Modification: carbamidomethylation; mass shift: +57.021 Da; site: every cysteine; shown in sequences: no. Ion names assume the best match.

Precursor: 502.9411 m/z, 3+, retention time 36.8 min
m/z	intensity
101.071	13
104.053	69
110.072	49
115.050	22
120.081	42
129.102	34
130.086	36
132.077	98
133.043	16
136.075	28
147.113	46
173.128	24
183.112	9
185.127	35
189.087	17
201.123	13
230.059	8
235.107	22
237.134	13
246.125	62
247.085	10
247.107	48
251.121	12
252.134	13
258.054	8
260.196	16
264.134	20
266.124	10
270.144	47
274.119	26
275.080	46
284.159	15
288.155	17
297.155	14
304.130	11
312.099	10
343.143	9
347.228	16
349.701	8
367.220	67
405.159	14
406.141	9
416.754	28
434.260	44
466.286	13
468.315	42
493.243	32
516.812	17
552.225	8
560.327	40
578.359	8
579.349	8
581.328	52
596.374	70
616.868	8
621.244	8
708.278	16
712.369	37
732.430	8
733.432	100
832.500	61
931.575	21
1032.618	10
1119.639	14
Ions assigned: [(185.127, "y1 +R(+10.01)"), (468.315, "y4 +GLI"), (596.374, "y5 +Q"), (733.432, "y6 +H"), (367.220, "y6++"), (832.500, "y7 +V"), (416.754, "y7++"), (931.575, "y8 +V"), (466.286, "y8++"), (1032.618, "y9 +T"), (516.812, "y9++"), (1119.639, "y10 +S"), (560.327, "y10++"), (616.868, "y11++ +I"), (275.080, "b2 +NC"), (579.349, "y5-NH3"), (258.054, "b2-NH3"), (247.085, "a2"), (270.144, "internal-STV-H2O"), (288.155, "internal-STV"), (101.071, "imm. Q"), (110.072, "imm. H"), (133.043, "imm. C(cam)")]
Rank 1: NCISTVVHQGLIR(+10.01) (near certain, 99%)
Formula: C57[13C]6H109N17[15N]4O19S
Calculated monoisotopic mass: 1505.8012 Da
Explained intensity: 42%
Backbone bonds with an ion: 9 of 12
Source protein: DNA-dependent protein kinase catalytic subunit (PRKDC, P78527)
Protein positions: 477-489
Taxon: Homo sapiens
Order taken from the database: N1-C2, G10-I12

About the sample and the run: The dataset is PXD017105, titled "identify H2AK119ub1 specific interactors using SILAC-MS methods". The analysed material came from Homo sapiens. Experimental condition: strain: HEK293T; material: nuclear extract pull-down; extract: mononucleosome pull-down, in-gel digest; bait: H2AK119ub1 mononucleosome and unmodified H2A mononucleosome mixed. Proteins were proteolysed with trypsin. Measured on Q Exactive (HCD).